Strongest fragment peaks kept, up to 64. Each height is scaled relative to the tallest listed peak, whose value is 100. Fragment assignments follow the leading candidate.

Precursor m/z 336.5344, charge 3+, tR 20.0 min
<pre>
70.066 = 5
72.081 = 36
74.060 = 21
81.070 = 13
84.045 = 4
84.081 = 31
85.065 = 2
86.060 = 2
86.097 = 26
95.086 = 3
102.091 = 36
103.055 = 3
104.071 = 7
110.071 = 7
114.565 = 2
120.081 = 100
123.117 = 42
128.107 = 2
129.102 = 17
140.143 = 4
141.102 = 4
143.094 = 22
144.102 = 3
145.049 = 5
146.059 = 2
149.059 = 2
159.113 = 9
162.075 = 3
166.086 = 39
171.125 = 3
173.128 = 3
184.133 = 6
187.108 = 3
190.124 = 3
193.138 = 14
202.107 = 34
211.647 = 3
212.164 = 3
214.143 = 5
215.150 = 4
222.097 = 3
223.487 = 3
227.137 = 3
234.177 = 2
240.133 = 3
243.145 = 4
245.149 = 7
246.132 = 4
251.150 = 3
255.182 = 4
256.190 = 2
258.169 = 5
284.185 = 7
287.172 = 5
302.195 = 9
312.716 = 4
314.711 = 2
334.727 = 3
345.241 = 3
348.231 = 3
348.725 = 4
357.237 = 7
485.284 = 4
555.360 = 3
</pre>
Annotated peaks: 166.086: y1 | 251.150: y7 3+ | 193.138: b3 2+ | 555.360: b5 | 240.133: b2-NH3 | 120.081: b2-H2O 2+ | 184.133: b3-H2O 2+ | 72.081: imm(V) | 74.060: imm(T) | 84.045: imm(Q-NH3) | 84.081: imm(K-NH3) | 86.097: imm(L/I)
Ranking:
* KQKGLSVTF	90%
Chemical formula: C46H78N12O13 | Calculated mass: 1006.5811 Da | Intensity explained: 45% | Bonds covered: 4 of 8 | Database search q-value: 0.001

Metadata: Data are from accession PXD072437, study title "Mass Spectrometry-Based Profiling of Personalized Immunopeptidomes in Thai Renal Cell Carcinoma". The sample is from Homo sapiens. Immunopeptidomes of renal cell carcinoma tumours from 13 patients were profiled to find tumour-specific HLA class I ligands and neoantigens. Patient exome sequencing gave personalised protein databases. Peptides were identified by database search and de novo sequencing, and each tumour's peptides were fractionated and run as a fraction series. Recorded for this sample: material: kidney tumour tissue; clinical group: renal cell carcinoma; extract: HLA class I immunopeptides (W6/32 immunoprecipitation); fraction: 3. These are peptides measured without any protease digest. The spectra were recorded on Q Exactive HF.